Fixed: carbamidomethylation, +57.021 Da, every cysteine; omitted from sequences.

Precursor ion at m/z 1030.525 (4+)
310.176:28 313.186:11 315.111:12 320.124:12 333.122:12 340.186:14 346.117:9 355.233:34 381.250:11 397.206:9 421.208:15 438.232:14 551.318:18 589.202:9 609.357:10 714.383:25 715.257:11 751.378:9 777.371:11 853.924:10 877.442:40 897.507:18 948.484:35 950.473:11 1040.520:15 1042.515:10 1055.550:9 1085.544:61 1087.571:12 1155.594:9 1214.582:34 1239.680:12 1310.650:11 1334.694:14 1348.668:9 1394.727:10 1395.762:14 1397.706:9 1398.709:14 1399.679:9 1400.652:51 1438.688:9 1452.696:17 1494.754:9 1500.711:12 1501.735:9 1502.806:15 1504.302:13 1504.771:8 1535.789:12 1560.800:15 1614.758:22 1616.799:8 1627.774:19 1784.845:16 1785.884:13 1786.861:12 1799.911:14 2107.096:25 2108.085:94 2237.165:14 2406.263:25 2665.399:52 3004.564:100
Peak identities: 310.176 y2 +YK, 438.232 y3 +Q, 551.318 y4 +L, 714.383 y5 +Y, 877.442 y6 +Y, 948.484 y7 +A, 1085.544 y8 +H, 1214.582 y9 +E, 1400.652 y10 +W, 1614.758 y12 +DV, 1784.845 y14 +GI, 2108.085 y17 +PLL, 2406.263 y20 +GLK, 2665.399 y23 +GTT, 1397.706 y24^2+ +E, 3004.564 y26 +PL, 1502.806 y26^2+, 355.233 b3 +LQI, 421.208 y3-NH3, 313.186 int(QIA), 315.111 int(ATC-H2O), 333.122 int(ATC), 340.186 int(PLE), 346.117 int(CAN), 381.250 int(PLLG), 397.206 int(PLEG), 609.357 int(PLLGID)
Suggested sequence: LQIATCANQDPLEGTTGLKPLLGIDVWEHAYYLQYK 90%
Elemental formula: C188H288N46O56S; Calculated monoisotopic mass: 4118.0823 Da; Protein match: Superoxide dismutase (G4VSQ5); Protein positions: 154-189; Species: Schistosoma mansoni; Measured neutral mass: 4118.071 Da

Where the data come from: Source organism: Schistosoma mansoni. Sample conditions: material: male head; time: adult, 45 days after mouse infection; sex: male. The peptides result from digestion with trypsin.